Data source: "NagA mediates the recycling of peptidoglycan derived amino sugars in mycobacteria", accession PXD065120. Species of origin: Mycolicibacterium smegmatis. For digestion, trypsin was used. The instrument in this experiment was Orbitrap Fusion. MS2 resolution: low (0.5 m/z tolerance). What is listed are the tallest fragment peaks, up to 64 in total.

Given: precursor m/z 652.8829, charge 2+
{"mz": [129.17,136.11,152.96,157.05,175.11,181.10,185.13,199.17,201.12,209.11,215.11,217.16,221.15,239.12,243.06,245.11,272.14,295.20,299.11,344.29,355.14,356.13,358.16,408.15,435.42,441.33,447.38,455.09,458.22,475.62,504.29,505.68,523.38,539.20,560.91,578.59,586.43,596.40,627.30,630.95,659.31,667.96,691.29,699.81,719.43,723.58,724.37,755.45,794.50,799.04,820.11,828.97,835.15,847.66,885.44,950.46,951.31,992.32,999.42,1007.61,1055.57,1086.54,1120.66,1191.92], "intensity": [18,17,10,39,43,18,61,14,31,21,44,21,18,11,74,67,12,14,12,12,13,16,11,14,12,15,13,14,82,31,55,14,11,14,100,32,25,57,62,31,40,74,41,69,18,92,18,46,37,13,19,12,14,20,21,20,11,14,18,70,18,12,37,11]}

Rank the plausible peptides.
IALGGVAHKPWR (confidence 0.99)

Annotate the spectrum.
157.05 (a2 or y1-H2O), 175.11 (y1), 185.13 (b2), 344.29 (y2-NH3), 355.14 (b4), 441.33 (y3-NH3), 447.38 (y7^2+), 458.22 (y3), 504.29 (y9^2+), 560.91 (y10^2+), 586.43 (y4), 596.40 (y11^2+), 719.43 (b8), 723.58 (y5), 794.50 (y6), 847.66 (b9), 950.46 (y8), 951.31 (y8 iso1), 1007.61 (y9), 1120.66 (y10)

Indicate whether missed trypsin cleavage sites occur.
No, none.

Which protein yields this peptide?
Oxidoreductase, molybdopterin-binding subunit (MSMEG_0685, A0QQA5), residues 261 to 272.